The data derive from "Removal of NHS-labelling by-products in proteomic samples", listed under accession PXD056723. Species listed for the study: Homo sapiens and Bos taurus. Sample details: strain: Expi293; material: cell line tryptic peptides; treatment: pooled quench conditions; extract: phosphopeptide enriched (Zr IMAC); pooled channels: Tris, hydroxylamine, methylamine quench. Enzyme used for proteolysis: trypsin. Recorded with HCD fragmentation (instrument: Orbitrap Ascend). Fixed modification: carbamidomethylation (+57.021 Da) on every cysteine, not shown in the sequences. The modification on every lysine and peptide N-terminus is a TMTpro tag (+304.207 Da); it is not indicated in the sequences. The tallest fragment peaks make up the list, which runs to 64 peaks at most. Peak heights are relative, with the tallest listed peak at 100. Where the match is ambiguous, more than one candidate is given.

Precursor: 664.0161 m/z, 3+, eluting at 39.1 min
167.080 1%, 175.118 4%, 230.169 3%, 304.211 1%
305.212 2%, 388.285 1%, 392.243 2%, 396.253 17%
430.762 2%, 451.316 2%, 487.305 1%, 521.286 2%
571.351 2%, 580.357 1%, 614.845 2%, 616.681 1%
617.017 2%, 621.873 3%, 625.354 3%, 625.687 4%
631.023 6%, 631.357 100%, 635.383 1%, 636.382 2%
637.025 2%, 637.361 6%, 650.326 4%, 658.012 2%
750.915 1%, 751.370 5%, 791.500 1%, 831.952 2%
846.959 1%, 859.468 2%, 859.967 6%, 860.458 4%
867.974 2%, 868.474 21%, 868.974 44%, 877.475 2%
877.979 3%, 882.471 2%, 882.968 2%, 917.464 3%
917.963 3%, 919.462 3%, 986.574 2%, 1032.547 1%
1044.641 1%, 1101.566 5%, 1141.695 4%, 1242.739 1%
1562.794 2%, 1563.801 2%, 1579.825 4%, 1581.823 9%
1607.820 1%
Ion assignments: {"175.118": "y1+", "304.211": "y2++", "791.500": "y4+", "396.253": "y4++", "392.243": "b1+", "521.286": "b2+", "650.326": "b3+", "751.370": "b4+", "919.462": "b6+", "1032.547": "b7+", "430.762": "y5-H3PO4++", "487.305": "y6-H3PO4++", "1044.641": "y7-H3PO4+", "1141.695": "y8-H3PO4+", "571.351": "y8-H3PO4++", "1242.739": "y9-H3PO4+", "621.873": "y9-H3PO4++", "750.915": "y11-H3PO4++", "1101.566": "b8-H3PO4+", "631.357": "parent-H3PO4+++", "658.012": "parent-H2O+++", "305.212": "cleaved tag"}
Proposed peptide: SEETPAIS(+79.97)PSKR - confident, 99%
Modified residues: phosphorylation on S8
Chemical formula: C70[13C]14H143N18[15N]4O30P
Theoretical neutral mass: 1989.0429 Da
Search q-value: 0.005
Source protein: Isoform 2 of Deoxyuridine 5'-triphosphate nucleotidohydrolase, mitochondrial (DUT, P33316-2)
Observed mass: 1989.026 Da
Order not fixed by the main ion series: P5-A6, P9-S10